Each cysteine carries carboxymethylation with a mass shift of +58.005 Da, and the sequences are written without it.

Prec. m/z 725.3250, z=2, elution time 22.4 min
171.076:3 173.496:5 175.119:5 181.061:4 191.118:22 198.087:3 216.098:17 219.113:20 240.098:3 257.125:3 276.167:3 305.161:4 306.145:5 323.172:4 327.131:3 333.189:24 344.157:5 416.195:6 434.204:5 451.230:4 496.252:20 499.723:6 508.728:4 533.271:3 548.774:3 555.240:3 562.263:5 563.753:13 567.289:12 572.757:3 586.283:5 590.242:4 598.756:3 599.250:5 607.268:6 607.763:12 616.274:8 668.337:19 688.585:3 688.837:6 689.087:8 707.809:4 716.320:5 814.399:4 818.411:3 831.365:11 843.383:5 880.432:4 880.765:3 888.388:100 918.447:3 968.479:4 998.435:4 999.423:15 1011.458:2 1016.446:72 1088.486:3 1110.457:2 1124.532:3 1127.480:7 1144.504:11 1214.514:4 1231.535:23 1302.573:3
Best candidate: FASQQGM(diox)TAYGTR [90%]
Molecular formula: C60H92N18O22S
Theoretical neutral mass: 1448.6354 Da
Matched intensity: 80%
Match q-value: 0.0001
Precursor neutral mass: 1448.635 Da
Ions assigned: y8 888.39, y9 1016.45, y3 333.19, y11 1231.54, a2 191.12, b2 219.11, y4 496.25, y6 668.34, SQ internal 216.10, y9-NH3 999.42, y10-H2O^2 563.75, y5 567.29, y11-NH3^2 607.76, y7 831.37, y10 1144.50, y11^2 616.27, y10-NH3 1127.48, y11-H2O^2 607.27, y9-H2O^2 499.72, p-H2O^2 716.32, b3 306.15, y1 175.12, b5 562.26, SQQ internal 344.16, b4 434.20, y11-NH3 1214.51, y9-H2O 998.44, y9^2 508.73, y10^2 572.76, y2 276.17, y12 1302.57, QQ internal 257.13, SQ-H2O internal 198.09

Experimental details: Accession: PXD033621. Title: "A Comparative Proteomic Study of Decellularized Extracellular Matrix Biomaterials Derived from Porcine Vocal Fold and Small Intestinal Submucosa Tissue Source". Organism of origin: Sus scrofa. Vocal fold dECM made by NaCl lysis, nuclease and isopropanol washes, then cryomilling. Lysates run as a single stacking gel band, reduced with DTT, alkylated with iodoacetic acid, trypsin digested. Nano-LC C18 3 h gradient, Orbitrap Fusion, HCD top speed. Sample conditions: material: small intestinal submucosa; treatment: decellularized (commercial). Cleaved with trypsin. The spectra were recorded on Orbitrap Fusion.